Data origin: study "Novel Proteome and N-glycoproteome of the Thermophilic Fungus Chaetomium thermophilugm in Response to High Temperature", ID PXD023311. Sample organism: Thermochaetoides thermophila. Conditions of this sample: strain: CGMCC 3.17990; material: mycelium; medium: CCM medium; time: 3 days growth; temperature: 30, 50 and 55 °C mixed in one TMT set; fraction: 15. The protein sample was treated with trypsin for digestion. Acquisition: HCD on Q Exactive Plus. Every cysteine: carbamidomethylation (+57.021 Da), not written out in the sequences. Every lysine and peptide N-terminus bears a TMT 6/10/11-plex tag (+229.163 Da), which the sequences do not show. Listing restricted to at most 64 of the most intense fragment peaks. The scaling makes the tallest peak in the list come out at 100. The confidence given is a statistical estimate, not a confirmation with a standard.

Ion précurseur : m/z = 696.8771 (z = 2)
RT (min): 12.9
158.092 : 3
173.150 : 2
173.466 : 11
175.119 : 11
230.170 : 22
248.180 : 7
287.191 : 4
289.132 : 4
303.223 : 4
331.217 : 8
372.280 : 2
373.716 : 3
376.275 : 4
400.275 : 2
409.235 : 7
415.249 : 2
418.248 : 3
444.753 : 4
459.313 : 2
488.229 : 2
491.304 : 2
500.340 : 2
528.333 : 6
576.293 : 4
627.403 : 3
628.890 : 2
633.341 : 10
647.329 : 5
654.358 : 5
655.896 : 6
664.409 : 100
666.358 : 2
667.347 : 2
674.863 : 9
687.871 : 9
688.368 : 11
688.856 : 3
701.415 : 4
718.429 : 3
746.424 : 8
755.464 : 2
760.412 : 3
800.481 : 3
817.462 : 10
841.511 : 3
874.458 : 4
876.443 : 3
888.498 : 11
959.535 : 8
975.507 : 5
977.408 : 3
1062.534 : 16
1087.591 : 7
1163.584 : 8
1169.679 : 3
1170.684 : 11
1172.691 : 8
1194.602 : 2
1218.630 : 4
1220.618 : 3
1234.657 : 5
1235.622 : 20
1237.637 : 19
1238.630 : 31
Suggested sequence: TSTNIAAAQMR (0.99)
Mods: only the fixed ones | Calculated monoisotopic mass: 1391.7394 Da | Species: Chaetomium thermophilum | Cleavage: one end was not made by the enzyme | Residues whose order the peaks leave open: none
Peak identities: whole tag 230.170, y10 1062.534, precursor-NH3++ 688.368, y1 175.119, b7 888.498, b6 817.462, b4 633.341, precursor-H2O++ 687.871, b5 746.424, b1 331.217, b8 959.535, b9 1087.591, y9 975.507, y6 647.329, a1 303.223, y8 874.458, y2-NH3 289.132, b10 1218.630, y5 576.293, y7 760.412, y1-NH3 158.092, a5 718.429, b2 418.248, y4-NH3 488.229, a3 491.304